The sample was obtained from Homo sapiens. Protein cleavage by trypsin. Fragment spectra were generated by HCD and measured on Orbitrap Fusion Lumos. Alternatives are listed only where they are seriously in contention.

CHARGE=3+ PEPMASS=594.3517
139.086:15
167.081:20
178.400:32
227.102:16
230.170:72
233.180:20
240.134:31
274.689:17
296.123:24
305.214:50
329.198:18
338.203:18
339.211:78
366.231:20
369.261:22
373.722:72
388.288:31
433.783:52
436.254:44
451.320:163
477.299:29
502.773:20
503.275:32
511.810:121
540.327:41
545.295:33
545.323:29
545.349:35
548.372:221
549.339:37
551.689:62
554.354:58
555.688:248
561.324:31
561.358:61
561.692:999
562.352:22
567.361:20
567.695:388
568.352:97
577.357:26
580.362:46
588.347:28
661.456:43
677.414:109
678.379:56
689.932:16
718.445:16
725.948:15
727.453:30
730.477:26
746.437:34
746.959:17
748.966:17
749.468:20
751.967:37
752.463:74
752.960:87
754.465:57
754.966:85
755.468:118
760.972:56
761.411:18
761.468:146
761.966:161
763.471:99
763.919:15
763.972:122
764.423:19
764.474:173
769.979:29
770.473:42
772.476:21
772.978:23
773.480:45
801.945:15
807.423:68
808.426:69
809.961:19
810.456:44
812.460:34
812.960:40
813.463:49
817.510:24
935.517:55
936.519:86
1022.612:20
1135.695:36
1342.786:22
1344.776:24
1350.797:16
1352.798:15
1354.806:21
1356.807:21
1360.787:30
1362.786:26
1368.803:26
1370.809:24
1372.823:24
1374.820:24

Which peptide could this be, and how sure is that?
[+304.2071]-K[+304.2071]ESS[+79.9663]LPK[+304.2071]
Estimated confidence: probable

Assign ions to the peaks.
y2++ 274.689; intact tag 305.214; b1++ 369.261; b2++ 433.783; y1+ 451.320; b3++ 477.299; b4-H3PO4++ 511.810; y2+ 548.372; prec-H3PO4+++ 561.692; b5-H3PO4++ 568.352; prec-H2O+++ 588.347; y3+ 661.456; y4-H3PO4+ 730.477; y5-H3PO4+ 817.510; b4-H3PO4+ 1022.612; b5-H3PO4+ 1135.695

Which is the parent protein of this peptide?
Apoptotic chromatin condensation inducer in the nucleus (ACIN1, Q9UKV3), residues 812 to 818.